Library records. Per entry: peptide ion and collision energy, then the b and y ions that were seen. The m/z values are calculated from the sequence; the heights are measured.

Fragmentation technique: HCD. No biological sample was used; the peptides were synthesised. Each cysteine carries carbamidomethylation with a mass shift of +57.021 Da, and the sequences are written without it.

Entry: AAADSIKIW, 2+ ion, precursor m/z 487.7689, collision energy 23
<143.081, 76> b2
<205.097, 35> y1
<214.119, 25> b3
<318.181, 10> y2
<323.700, 1> y5²⁺
<329.146, 17> b4
<381.213, 1> y6²⁺
<385.724, 1> b8²⁺
<416.178, 7> b5
<416.732, 17> y7²⁺
<446.276, 18> y3
<452.250, 10> y8²⁺
<529.262, 6> b6
<559.360, 17> y4
<646.392, 42> y5
<657.357, 7> b7
<761.419, 57> y6
<770.441, 42> b8
<832.456, 100> y7
<903.493, 8> y8

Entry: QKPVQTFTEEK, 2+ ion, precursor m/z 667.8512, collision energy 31
<147.113, 9> y1
<257.161, 2> b2
<276.155, 10> y2
<405.198, 4> y3
<506.246, 10> y4
<539.774, 16> y9²⁺
<603.822, 4> y10²⁺
<653.314, 10> y5
<754.362, 17> y6
<882.420, 18> y7
<981.489, 9> y8
<1078.542, 100> y9
<1188.589, 1> b10

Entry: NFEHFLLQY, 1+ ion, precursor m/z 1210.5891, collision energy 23
<528.220, 18> b4
<675.289, 44> b5
<683.376, 5> y5
<788.373, 70> b6
<820.435, 18> y6
<901.457, 98> b7
<949.478, 5> y7
<1029.515, 100> b8
<1096.546, 3> y8

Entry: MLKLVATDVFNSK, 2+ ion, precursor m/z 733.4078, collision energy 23
<147.113, 4> y1
<234.145, 8> y2
<245.132, 5> b2
<348.188, 5> y3
<373.227, 23> b3
<486.311, 52> b4
<495.256, 6> y4
<585.379, 55> b5
<594.325, 10> y5
<611.346, 100> y11²⁺
<656.416, 10> b6
<810.399, 27> y7
<872.491, 8> b8
<881.436, 80> y8
<971.559, 6> b9
<980.505, 75> y9
<1093.589, 60> y10
<1221.684, 9> y11

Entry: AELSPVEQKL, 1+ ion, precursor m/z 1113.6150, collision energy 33
<201.087, 33> b2
<260.197, 28> y2
<314.171, 23> b3
<388.255, 17> y3
<401.203, 25> b4
<498.256, 17> b5
<517.298, 29> y4
<597.324, 22> b6
<616.366, 6> y5
<713.419, 100> y6
<726.367, 15> b7
<800.451, 30> y7
<854.425, 13> b8
<913.535, 14> y8

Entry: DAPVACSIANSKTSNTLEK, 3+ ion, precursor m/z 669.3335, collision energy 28
<147.113, 9> y1
<187.071, 10> b2
<276.155, 5> y2
<284.124, 12> b3
<383.193, 5> b4
<389.239, 2> y3
<454.230, 3> b5
<504.272, 4> y9²⁺
<561.293, 5> y10²⁺
<596.812, 6> y11²⁺
<653.354, 3> y12²⁺
<691.362, 4> y6
<696.870, 14> y13²⁺
<776.885, 30> y14²⁺
<792.410, 12> y7
<812.404, 100> y15²⁺
<861.938, 29> y16²⁺
<910.465, 42> y17²⁺
<920.505, 3> y8
<1007.537, 4> y9
<1121.580, 3> y10
<1192.617, 3> y11